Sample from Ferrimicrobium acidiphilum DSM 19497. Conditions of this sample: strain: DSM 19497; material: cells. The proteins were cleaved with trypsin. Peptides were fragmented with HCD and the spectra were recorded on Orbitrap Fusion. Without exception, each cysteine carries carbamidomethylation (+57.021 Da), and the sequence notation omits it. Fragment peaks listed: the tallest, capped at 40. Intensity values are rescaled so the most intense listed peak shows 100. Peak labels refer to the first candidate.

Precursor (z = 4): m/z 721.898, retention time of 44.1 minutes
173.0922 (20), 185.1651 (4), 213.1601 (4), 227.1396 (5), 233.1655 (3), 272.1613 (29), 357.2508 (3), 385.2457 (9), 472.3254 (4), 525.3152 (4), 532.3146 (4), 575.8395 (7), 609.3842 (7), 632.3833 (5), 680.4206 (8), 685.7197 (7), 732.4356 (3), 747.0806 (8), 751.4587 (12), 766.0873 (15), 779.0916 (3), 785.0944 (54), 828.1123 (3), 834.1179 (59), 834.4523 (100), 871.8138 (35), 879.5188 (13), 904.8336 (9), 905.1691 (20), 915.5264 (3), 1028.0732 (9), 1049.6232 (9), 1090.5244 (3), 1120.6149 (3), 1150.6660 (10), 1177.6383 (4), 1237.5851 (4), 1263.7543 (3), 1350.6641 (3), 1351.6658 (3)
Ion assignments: {"y4": 472.3254, "y5": 609.3842, "y6": 680.4206, "y7": 751.4587, "y8": 879.5188, "y10": 1049.6232, "y10++": 525.3152, "y11": 1150.6660, "y11++": 575.8395, "y12": 1263.7543, "y12++": 632.3833, "y14++": 732.4356, "y19++": 1028.0732, "y19+++": 685.7197, "y21+++": 747.0806, "y22+++": 766.0873, "y23+++": 785.0944, "y24+++": 834.1179, "y25+++": 871.8138, "y26+++": 904.8336, "b2": 173.0922, "b3": 272.1613, "b4": 385.2457, "b5": 532.3146, "a4": 357.2508, "internal-VL-CO": 185.1651, "internal-VL": 213.1601, "y24+++ isotope": 834.4523, "y26+++ isotope": 905.1691}
First choice: TAVLFGGPSPEHDISILTGLQAAHALLR (confident)
Formula: C130H210N36O38 | Calculated mass: 2883.5607 Da | Intensity explained: 93% | Bonds covered: 16 of 27 | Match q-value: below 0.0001 | From protein: D-alanine--D-alanine ligase (ddl, A0A0D8FRK4) | Location: 5-32 | Specificity: one end was not made by the enzyme